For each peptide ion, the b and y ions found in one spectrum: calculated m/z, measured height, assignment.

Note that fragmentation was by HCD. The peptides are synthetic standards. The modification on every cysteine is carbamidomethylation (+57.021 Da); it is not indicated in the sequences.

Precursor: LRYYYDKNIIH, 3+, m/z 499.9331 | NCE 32
156.0768	100	y1
269.1608	23	y2
270.1924	10	b2
312.6950	5	y5(2+)
370.2085	2	y6(2+)
382.2449	6	y3
433.2558	12	b3
496.2878	16	y4
501.7558	4	b7(2+)
558.7773	27	b8(2+)
596.3191	41	b4
615.3193	13	b9(2+)
624.3828	6	y5
739.4097	7	y6
759.3824	18	b5
874.4094	46	b6
1002.5043	10	b7
1116.5472	4	b8

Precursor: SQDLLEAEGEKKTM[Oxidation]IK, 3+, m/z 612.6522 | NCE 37
147.1128	24	y1
216.0979	100	b2
260.1969	14	y2
331.1248	82	b3
382.7386	4	y6(2+)
407.2323	14	y3
444.2089	7	b4
475.7706	20	y8(2+)
508.2799	30	y4
540.2919	14	y9(2+)
557.2930	1	b5
575.8105	47	y10(2+)
636.3749	23	y5
640.3317	45	y11(2+)
696.8738	45	y12(2+)
753.4158	14	y13(2+)
764.4698	17	y6
810.9293	25	y14(2+)
893.5125	6	y7
950.5339	30	y8
1079.5765	15	y9
1150.6136	22	y10
1279.6562	14	y11
1392.7402	3	y12

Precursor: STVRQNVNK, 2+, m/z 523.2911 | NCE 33
147.1128	45	y1
189.0870	19	b2
261.1557	61	y2
286.6612	2	b5(2+)
343.6826	17	b6(2+)
360.2242	6	y3
379.7170	6	y6(2+)
393.2169	7	b7(2+)
429.2512	4	y7(2+)
444.2565	16	b4
474.2671	4	y4
479.7751	5	y8(2+)
572.3151	12	b5
602.3256	3	y5
686.3580	100	b6
758.4268	36	y6
785.4265	91	b7
857.4952	11	y7
899.4694	72	b8

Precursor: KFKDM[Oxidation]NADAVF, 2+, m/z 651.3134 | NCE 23
166.0863	8	y1
265.1547	11	y2
276.1707	3	b2
336.1918	1	y3
404.2656	2	b3
426.2076	1	b7(2+)
483.7211	8	b8(2+)
519.2397	40	b9(2+)
568.7739	100	b10(2+)
666.3279	2	b5
780.3709	2	b6
783.3342	1	y7
851.4080	4	b7
966.4349	8	b8
1037.4720	19	b9
1136.5405	7	b10
1173.5245	3	y10

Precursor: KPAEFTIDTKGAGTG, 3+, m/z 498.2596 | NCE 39
177.0870	23	y2
226.1550	29	b2
234.1084	7	y3
297.1921	20	b3
337.6790	4	b6(2+)
362.1670	7	y5
410.2140	2	y9(2+)
426.2347	48	b4
490.2620	39	y6
573.3031	86	b5
591.3097	39	y7
630.3351	9	b12(2+)
674.3508	100	b6
706.3366	63	y8
787.4349	7	b7
819.4207	5	y9
902.4618	9	b8
1003.5095	7	b9

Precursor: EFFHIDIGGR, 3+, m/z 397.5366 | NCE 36
175.1190	35	y1
232.1404	13	y2
289.1619	100	y3
384.2116	14	y7(2+)
402.2459	67	y4
517.2729	38	y5
630.3569	32	y6
767.4158	3	y7

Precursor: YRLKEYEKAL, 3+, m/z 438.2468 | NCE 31
132.1019	94	y1
203.1390	24	y2
281.1790	9	b4(2+)
312.1736	6	y5(2+)
320.1717	83	b2
331.2340	44	y3
345.7003	69	b5(2+)
427.2320	17	b6(2+)
433.2558	39	b3
440.7424	4	y7(2+)
460.2766	26	y4
491.7533	18	b7(2+)
555.8007	70	b8(2+)
561.3508	100	b4
591.3193	61	b9(2+)
623.3399	28	y5
690.3933	43	b5
752.3825	7	y6
853.4567	20	b6
982.4993	64	b7

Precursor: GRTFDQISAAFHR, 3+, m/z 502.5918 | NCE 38
156.5926	1	y2(2+)
158.0924	7	b3(2+)
175.1190	42	y1
214.1299	6	b2
265.6453	4	y4(2+)
289.1401	2	b5(2+)
301.1639	4	y5(2+)
312.1779	12	y2
315.1775	3	b3
353.1694	2	b6(2+)
459.2463	16	y3
462.2459	9	b4
530.2834	35	y4
577.2729	100	b5
601.3205	37	y5
688.3525	85	y6
705.3315	79	b6
801.4366	11	y7
818.4155	2	b7

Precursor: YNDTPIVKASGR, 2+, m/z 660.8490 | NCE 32
175.1190	53	y1
278.1135	16	b2
319.1725	6	y3
390.2096	17	y4
393.1405	18	b3
414.2585	68	y8(2+)
464.7823	14	y9(2+)
494.1881	15	b4
518.3045	21	y5
522.2958	12	y10(2+)
579.3173	89	y11(2+)
617.3729	21	y6
730.4570	10	y7
827.5098	100	y8
928.5574	12	y9
1043.5844	23	y10
1146.5790	2	b11
1157.6273	4	y11

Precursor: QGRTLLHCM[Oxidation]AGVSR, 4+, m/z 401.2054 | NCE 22
175.1190	8	y1
181.1133	4	y3(2+)
209.6241	2	y4(2+)
262.1510	75	y2
322.8361	6	b8(3+)
361.2194	62	y3
371.8479	23	b9(3+)
395.5269	10	b10(3+)
398.6757	23	y7(2+)
403.7352	4	b7(2+)
414.5341	4	b11(3+)
418.2408	100	y4
467.2051	10	y8(2+)
483.7505	10	b8(2+)
489.2780	29	y5
491.9186	46	y13(3+)
523.7471	15	y9(2+)
557.2682	19	b9(2+)
580.2892	4	y10(2+)
592.7868	6	b10(2+)
621.2975	15	b11(2+)
636.3134	4	y6
669.4042	2	b6
796.3440	4	y7

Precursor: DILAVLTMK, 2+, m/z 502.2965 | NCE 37
147.1128	29	y1
229.1183	100	b2
278.1533	47	y2
342.2024	20	b3
379.2010	83	y3
413.2395	8	b4
492.2850	54	y4
591.3535	51	y5
662.3906	82	y6
775.4746	71	y7

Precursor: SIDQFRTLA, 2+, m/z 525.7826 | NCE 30
201.1234	29	b2
203.1390	2	y2
316.1503	7	b3
424.7167	2	b7(2+)
460.2878	8	y4
607.3562	20	y5
735.4148	20	y6
747.3784	4	b6
848.4261	10	b7
850.4418	100	y7

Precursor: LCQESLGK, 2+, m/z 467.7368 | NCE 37
147.1128	26	y1
204.1343	100	y2
274.1220	31	b2
317.2183	34	y3
402.1806	7	b3
404.2504	72	y4
411.1947	13	y7(2+)
531.2231	1	b4
533.2930	43	y5
618.2552	2	b5
661.3515	48	y6
821.3822	67	y7